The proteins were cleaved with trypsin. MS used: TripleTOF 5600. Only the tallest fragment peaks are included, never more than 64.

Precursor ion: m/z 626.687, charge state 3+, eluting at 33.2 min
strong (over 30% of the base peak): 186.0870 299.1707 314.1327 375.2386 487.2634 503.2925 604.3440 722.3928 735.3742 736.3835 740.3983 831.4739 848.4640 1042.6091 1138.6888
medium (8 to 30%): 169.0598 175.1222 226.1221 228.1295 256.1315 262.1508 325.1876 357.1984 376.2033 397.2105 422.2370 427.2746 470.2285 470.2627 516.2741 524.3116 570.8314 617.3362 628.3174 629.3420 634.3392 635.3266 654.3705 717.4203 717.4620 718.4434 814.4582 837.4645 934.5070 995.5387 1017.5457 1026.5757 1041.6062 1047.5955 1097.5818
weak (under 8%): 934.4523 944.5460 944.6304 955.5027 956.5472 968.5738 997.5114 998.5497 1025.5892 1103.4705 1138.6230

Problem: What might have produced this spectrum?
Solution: GQLKPESPPLNLTQLSR - 99%

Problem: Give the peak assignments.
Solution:
- b2-17, 169.0598
- y1, 175.1222
- b2, 186.0870
- y2, 262.1508
- b3, 299.1707
- int(PES), 314.1327
- int(PLN), 325.1876
- y3, 375.2386
- b4, 427.2746
- y4, 503.2925
- b5, 524.3116
- y5, 604.3440
- b12-17^2, 629.3420
- y6, 717.4203
- b7-18, 722.3928
- b7, 740.3983
- y7, 831.4739
- b9, 934.5070
- y8, 944.5460
- y9, 1041.6062
- b10, 1047.5955

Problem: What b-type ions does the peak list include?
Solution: b2, b3, b4, b5, b7, b9 and b10.

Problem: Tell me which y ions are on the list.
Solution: y1, y2, y3, y4, y5, y6, y7, y8 and y9.

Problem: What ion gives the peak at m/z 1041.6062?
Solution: Peak m/z 1041.6062 -> y9: the last 9 residues (PLNLTQLSR), charge 1+.